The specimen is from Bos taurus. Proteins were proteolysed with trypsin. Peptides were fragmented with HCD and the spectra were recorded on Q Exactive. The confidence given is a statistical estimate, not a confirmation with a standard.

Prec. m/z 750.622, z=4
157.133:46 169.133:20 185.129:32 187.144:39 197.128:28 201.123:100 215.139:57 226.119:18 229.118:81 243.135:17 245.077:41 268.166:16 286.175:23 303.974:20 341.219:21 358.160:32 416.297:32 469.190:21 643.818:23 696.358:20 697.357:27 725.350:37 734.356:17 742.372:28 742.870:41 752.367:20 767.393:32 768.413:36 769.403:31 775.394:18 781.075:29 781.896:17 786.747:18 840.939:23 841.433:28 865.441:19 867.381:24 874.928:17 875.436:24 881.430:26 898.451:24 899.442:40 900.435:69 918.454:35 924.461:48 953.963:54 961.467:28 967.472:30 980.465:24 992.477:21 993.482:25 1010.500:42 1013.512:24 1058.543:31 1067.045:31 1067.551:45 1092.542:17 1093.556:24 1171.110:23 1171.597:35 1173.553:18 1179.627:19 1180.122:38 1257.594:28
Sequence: VEESGEHVILGTGELYLDC(cam)VMHDLRK [confident]
PTMs: carbamidomethylation on C19 | Molecular formula: C129H207N35O43S2 | Calculated mass: 2998.4528 Da | Backbone bonds with an ion: 13 of 25 | Protein: 116 kDa U5 small nuclear ribonucleoprotein component (EFTUD2, A4FUD3) | Location: 621-646 | Organism: Bos taurus | Measured neutral mass: 2998.459 Da
Assigned peaks: a2+ 201.123, b2+ 229.118, b3+ 358.160, y3+ 416.297, y10++ 643.818, y11++ 725.350, y12++ 781.896, b8+ 867.381, y14++ 874.928, y14++ iso1 875.436, y23+++ 881.430, y24+++ 924.461, y16++ 953.963, y25+++ 967.472, b9+ 980.465, y17++ 1010.500, y8+ 1058.543, y18++ 1067.045, y18++ iso1 1067.551, b10+ 1093.556, y9+ 1173.553